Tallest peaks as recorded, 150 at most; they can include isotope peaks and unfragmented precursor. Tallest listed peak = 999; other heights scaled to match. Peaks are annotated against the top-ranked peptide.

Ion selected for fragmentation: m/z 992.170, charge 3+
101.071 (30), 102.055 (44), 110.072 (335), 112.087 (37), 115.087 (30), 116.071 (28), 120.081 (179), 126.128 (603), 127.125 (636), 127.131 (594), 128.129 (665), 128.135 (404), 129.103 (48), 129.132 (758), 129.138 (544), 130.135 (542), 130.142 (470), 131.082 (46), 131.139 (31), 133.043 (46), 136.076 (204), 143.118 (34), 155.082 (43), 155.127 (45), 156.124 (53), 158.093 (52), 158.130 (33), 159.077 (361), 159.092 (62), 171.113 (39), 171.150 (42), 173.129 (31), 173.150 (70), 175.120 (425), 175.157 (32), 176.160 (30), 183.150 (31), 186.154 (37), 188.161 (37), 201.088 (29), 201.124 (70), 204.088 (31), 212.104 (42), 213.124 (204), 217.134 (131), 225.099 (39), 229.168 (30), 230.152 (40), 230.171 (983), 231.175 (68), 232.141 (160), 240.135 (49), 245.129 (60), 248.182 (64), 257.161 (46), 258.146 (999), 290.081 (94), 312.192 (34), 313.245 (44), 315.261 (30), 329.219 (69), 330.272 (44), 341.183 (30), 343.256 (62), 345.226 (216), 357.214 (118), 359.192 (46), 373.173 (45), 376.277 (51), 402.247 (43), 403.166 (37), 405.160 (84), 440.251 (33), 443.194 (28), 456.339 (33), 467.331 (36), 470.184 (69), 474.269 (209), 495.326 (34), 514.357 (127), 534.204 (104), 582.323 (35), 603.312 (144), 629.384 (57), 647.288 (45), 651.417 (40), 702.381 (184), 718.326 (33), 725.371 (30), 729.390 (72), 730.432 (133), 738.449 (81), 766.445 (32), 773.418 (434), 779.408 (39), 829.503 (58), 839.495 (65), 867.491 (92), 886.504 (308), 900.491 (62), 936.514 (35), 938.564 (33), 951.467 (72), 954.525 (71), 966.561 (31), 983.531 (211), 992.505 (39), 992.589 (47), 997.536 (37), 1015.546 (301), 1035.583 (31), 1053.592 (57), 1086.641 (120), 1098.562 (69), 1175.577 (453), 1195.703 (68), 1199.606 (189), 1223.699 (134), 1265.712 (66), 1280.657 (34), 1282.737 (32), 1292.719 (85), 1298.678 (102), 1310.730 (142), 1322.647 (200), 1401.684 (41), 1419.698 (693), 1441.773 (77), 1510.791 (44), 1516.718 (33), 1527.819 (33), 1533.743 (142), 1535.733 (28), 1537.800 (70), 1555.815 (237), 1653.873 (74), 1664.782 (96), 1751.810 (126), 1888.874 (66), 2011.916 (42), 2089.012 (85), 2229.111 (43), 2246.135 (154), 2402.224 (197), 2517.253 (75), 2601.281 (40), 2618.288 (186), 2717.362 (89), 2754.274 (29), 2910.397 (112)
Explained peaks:
102.055	imm. E
110.072	imm. H
112.087	imm. R-NH3
120.081	imm. F
126.128	reporter ion
127.125	reporter ion
127.131	reporter ion
128.129	reporter ion
128.135	reporter ion
129.132	reporter ion
129.138	reporter ion
130.135	reporter ion
130.142	reporter ion
131.139	reporter ion
133.043	imm. C(cam)
143.118	internal AV-CO
158.093	y1-NH3
159.077	b2
171.113	internal AV
173.129	internal VT-CO
175.120	y1
201.088	internal EA
201.124	internal VT
212.104	internal NP
217.134	internal PF-CO
225.099	internal HS
230.152	a3
230.171	whole tag
231.175	whole tag M+1
240.135	b3-H2O
245.129	internal PF
257.161	y2-NH3
258.146	b3
290.081	internal C[+57.0215]E
329.219	a4
345.226	y3
357.214	b4
373.173	internal VTDG
403.166	internal C[+57.0215]EI
405.160	internal PFC[+57.0215]
440.251	b5-H2O
467.331	internal K[+229.1629]H-CO
470.184	internal HSMN
474.269	y4
495.326	internal K[+229.1629]H
514.357	internal GVK[+229.1629]
534.204	internal PFC[+57.0215]E
603.312	y5
629.384	internal DGVK[+229.1629]
647.288	internal PFC[+57.0215]EI
651.417	internal GVK[+229.1629]H
702.381	y6
718.326	internal PFC[+57.0215]EIA
773.418	y7
886.504	y8
997.536	y9-H2O
1015.546	y9
1086.641	b9
1175.577	y10
1195.703	a10
1223.699	b10
1282.737	a11
1292.719	b11-H2O
1310.730	b11
1322.647	y11
1401.684	y12-H2O
1419.698	y12
1441.773	b12
1516.718	y13-NH3
1527.819	a13
1533.743	y13
1537.800	b13-H2O
1555.815	b13
1664.782	y14
1751.810	y15
1888.874	y16
2089.012	b17
2229.111	y17-NH3
2246.135	y17
2402.224	y19
2517.253	y20
2601.281	y21-NH3
2618.288	y21
2717.362	y22
Proposed peptide: TGVVTDGVK[+229.1629]HSMNPFC[+57.0215]EIAVEEAVR
Confidence: 99%
Elemental formula: C125[13C]4H209N34[15N]O41S2; Backbone bonds with an ion: 21 of 24; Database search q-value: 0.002; Protein match: Electron transfer flavoprotein subunit beta (ETFB, P38117); Residues: 27-51; Organism: Homo sapiens; Measured neutral mass: 2973.488 Da

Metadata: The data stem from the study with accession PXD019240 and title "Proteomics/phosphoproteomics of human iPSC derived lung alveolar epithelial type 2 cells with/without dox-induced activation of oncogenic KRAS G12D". The sample under study is from Homo sapiens. Sample details: strain: iPSC line with NKX2-1 GFP and SFTPC tdTomato reporters; material: iPSC-derived alveolar epithelial type 2 cells; genotype: doxycycline-inducible KRAS G12D in AAVS1; extract: whole proteome; tmt mix: doxycycline vs vehicle. Proteins were cut into peptides with trypsin. Analysis was carried out on Q Exactive HF-X. The software merged each recognised isotope cluster into one peak at charge 1.